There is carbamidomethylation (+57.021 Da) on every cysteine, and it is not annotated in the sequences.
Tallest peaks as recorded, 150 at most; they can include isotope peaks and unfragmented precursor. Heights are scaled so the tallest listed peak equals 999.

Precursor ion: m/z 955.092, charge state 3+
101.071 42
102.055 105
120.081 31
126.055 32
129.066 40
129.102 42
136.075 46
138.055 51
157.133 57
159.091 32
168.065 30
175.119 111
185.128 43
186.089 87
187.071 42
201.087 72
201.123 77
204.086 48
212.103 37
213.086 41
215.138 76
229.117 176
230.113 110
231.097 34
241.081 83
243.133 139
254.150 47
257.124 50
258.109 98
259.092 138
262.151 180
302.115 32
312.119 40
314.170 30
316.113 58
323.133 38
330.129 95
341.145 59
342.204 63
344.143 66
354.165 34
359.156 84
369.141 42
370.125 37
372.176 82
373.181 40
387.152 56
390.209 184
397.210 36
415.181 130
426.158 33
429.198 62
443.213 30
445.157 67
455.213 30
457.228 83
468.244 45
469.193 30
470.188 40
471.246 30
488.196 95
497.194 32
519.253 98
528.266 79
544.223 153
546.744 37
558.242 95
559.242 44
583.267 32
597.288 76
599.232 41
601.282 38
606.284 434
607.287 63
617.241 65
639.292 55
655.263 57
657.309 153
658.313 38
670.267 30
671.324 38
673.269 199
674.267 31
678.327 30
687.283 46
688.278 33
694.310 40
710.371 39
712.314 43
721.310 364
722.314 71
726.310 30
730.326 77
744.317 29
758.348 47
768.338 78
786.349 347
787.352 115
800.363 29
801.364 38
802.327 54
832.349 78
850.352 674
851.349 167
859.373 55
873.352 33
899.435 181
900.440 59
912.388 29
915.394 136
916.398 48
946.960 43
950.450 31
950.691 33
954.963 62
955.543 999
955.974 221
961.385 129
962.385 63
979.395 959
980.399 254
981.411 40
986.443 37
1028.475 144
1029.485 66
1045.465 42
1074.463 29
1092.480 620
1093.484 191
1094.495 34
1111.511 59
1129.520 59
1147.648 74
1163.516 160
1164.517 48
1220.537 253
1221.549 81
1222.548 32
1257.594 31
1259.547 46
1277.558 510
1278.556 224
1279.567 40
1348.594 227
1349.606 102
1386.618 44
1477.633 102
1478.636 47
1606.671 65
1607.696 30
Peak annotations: y1 = 175.119, y2 = 262.151, y3 = 390.209, y4 = 519.253, y5 = 606.284, y6 = 721.310, y7 = 850.352, y8 = 979.395, y9 = 1092.480, y9++ = 546.744, y10 = 1163.516, y11 = 1220.537, y12 = 1277.558, y13 = 1348.594, y14 = 1477.633, y15 = 1606.671, b2 = 229.117, b3 = 342.204, b4 = 457.228, b5 = 528.266, b6 = 657.309, b7 = 786.349, b8 = 899.435, b9 = 1028.475, b10 = 1129.520, b11 = 1257.594, b12 = 1386.618, y7-H2O = 832.349, y8-H2O = 961.385, y9-H2O = 1074.463, y12-H2O = 1259.547, b7-H2O = 768.338, b10-H2O = 1111.511, a2 = 201.123, int AG = 129.066, int AL-CO = 157.133, int AL = 185.128, int AGG = 186.089, int DA = 187.071, int AE = 201.087, int TQ-H2O = 212.103, int ET-H2O = 213.086, int EL-CO = 215.138, int TQ = 230.113, int ET = 231.097, int EE-H2O = 241.081, int EL = 243.133, int AGGA = 257.124, int QE = 258.109, int EE = 259.092, int AEE-H2O = 312.119, int ALE = 314.170, int DAE = 316.113, int AEE = 330.129, int ETQ-H2O = 341.145, int DLD = 344.143, int EEL-H2O = 354.165, int ETQ = 359.156, int QEE-H2O = 369.141, int EEL = 372.176, int QEE = 387.152, int DLDA = 415.181, int LDAE = 429.198, int AEEL = 443.213, int DAEE = 445.157, int ETQE = 488.196, Q immonium = 101.071, E immonium = 102.055, int EEL iso1 = 373.181, y5 iso1 = 607.287, b6 iso1 = 658.313, y6 iso1 = 722.314, b7 iso1 = 787.352, y7 iso1 = 851.349, b8 iso1 = 900.440, y8-H2O iso1 = 962.385, y8 iso1 = 980.399, y8 iso2 = 981.411, b9 iso1 = 1029.485, y9 iso1 = 1093.484, y9 iso2 = 1094.495, y10 iso1 = 1164.517, y11 iso1 = 1221.549, y11 iso2 = 1222.548, y12 iso1 = 1278.556, y12 iso2 = 1279.567, y13 iso1 = 1349.606, y14 iso1 = 1478.636
Top candidate: IDLDAEELETQEEAGGALEEDSEQSR, probability 99%
Mods: none | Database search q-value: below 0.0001 | Source protein: Solute carrier family 5 member 4B (Slc5a4b, Q91ZP4) | Position in protein: 571-596 | Protein's organism: Mus musculus | Neutral mass: 2862.254 Da | Order taken from the database: I1-D2

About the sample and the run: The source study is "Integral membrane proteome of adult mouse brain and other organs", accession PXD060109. Organism of origin: Mus musculus. Recorded for this sample: genotype: wild type; material: intestine; extract: integral membrane fraction (carbonate-extracted); time: adult. Cleavage enzyme: trypsin.